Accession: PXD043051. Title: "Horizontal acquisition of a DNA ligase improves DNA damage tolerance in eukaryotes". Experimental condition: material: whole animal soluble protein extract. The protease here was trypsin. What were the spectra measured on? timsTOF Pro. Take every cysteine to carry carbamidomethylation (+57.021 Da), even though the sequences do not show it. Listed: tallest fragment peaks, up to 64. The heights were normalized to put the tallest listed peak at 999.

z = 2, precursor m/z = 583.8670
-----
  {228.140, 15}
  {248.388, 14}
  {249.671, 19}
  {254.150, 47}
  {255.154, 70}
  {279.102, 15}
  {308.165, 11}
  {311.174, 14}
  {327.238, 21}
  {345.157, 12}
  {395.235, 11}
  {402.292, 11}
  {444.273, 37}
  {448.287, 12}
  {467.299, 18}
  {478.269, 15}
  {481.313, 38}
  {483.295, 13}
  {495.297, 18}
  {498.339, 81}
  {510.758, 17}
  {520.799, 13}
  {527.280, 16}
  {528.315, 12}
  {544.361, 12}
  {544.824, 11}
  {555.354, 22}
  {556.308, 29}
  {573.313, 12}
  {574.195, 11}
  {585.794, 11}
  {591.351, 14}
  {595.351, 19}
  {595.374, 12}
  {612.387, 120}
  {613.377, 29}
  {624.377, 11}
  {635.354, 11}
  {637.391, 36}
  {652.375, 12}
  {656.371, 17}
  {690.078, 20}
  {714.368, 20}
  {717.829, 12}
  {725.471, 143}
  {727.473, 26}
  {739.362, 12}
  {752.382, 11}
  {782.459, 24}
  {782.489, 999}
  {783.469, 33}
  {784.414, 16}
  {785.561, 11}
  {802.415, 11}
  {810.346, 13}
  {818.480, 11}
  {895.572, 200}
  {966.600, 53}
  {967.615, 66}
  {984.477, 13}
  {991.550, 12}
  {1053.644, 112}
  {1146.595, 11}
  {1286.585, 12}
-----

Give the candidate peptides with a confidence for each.
LQSLLNLPLR [95%]

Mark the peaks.
782.489 b(7), 725.471 y(6), 612.387 y(5), 1053.644 y(9), 498.339 y(4), 481.313 y(4)-NH3, 555.354 b(5), 595.351 y(5)-NH3, 311.174 b(3)-H2O, 652.375 b(6)-NH3

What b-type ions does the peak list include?
b5 and b7.

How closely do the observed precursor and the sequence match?
The calculated m/z is 583.8664, so the error is +1.0 ppm.